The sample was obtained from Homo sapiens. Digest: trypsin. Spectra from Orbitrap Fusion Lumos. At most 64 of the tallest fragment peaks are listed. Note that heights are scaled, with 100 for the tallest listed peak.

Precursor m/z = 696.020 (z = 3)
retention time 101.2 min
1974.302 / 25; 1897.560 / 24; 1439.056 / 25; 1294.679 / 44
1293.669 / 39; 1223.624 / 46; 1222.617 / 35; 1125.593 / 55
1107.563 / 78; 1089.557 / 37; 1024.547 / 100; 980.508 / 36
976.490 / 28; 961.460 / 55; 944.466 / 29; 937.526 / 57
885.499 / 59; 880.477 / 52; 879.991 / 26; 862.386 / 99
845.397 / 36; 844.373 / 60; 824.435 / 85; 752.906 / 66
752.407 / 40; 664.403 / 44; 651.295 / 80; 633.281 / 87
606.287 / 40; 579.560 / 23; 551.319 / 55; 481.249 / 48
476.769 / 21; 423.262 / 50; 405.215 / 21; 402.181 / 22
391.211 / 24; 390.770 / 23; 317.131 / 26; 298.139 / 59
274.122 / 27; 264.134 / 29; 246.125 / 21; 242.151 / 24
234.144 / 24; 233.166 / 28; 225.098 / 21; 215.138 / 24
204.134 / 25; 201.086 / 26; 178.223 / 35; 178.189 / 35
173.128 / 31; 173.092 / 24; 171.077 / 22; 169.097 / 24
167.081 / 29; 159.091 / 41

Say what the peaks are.
423.262 y3 +YIK
551.319 y4 +Q
664.403 y5 +L
824.435 y6 +C[Carbamidomethyl]
937.526 y7 +L
1024.547 y8 +S
1125.593 y9 +T
651.295 b6
862.386 b8 +PN
961.460 b9 +V
633.281 b6-H2O
844.373 b8-H2O
391.211 int. GPHV
402.181 int. C[Carbamidomethyl]LQ
405.215 int. LQY

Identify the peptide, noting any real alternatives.
EMGPHVPNVTSLC[Carbamidomethyl]LQYIK, 99%

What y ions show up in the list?
y3, y4, y5, y6, y7, y8 and y9.